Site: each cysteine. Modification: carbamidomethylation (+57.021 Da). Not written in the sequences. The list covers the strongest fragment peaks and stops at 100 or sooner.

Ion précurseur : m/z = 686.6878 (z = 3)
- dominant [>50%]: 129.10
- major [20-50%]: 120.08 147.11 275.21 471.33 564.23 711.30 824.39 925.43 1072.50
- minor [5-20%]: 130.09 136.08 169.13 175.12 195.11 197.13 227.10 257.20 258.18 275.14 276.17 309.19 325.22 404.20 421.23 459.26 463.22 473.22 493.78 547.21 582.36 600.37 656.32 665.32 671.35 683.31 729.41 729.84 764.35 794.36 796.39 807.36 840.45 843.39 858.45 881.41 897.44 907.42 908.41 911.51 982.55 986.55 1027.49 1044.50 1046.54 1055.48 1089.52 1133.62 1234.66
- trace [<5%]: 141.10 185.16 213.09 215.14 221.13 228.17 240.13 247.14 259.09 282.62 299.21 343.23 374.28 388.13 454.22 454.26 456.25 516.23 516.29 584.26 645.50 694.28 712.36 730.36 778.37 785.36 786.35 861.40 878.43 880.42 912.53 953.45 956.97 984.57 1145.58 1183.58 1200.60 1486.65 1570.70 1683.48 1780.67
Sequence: (carb)-RGFCFITFKEEEPVKK
Match confidence: secure, 99%
Formula: C94H144N24O26S; Calculated mass: 2057.0404 Da; Error: +0.6 ppm; Cleavages seen: 13 of 15; Protein match: Heterogeneous nuclear ribonucleoprotein D0 (HNRNPD, Q14103); Residues: 223-238; Taxon: Homo sapiens; Neutral mass: 2057.042 Da
Peaks accounted for: 120.08: immonium F, 129.10: y1-H2O, 130.09: y1-NH3, 147.11: y1, 169.13: int. PV-CO, 197.13: int. PV, 215.14: int. IT, 227.10: int. EP, 228.17: int. VK, 257.20: y2-H2O, 258.18: y2-NH3, 259.09: int. EE, 275.21: y2, 276.17: int. FK, 282.62: b4++, 325.22: int. PVK, 374.28: y3, 388.13: int. EEE, 404.20: b3, 454.22: b7-H2O++, 454.26: int. EPVK, 463.22: b7++, 471.33: y4, 493.78: y8++, 516.23: int. KEEE, 547.21: b4-NH3, 564.23: b4, 582.36: y5-H2O, 600.37: y5, 656.32: b10-H2O++, 665.32: b10++, 683.31: a5, 694.28: b5-NH3, 711.30: b5, 729.41: y6, 729.84: b11++, 785.36: b12-H2O++, 794.36: b12++, 796.39: a6, 807.36: b6-NH3, 824.39: b6, 840.45: y7-H2O, 858.45: y7, 897.44: a7, 907.42: b7-H2O, 908.41: b7-NH3, 925.43: b7, 986.55: y8, 1044.50: a8, 1055.48: b8-NH3, 1072.50: b8, 1133.62: y9, 1183.58: b9-NH3, 1200.60: b9, 1234.66: y10, 1570.70: b12-NH3

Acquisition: The sample under study is from Homo sapiens. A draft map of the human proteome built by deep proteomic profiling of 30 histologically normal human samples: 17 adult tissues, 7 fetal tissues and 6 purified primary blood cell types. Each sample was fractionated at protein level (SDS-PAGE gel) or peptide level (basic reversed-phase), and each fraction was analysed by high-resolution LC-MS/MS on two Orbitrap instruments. Conditions of this sample: clinical group: histologically normal; time: fetal; material: ovary; extract: basic reversed-phase peptide fractionation; method: basic reversed-phase fractionation, LTQ Orbitrap Elite; fraction: 13. Digestion was done with trypsin. Fragment ions were generated by HCD.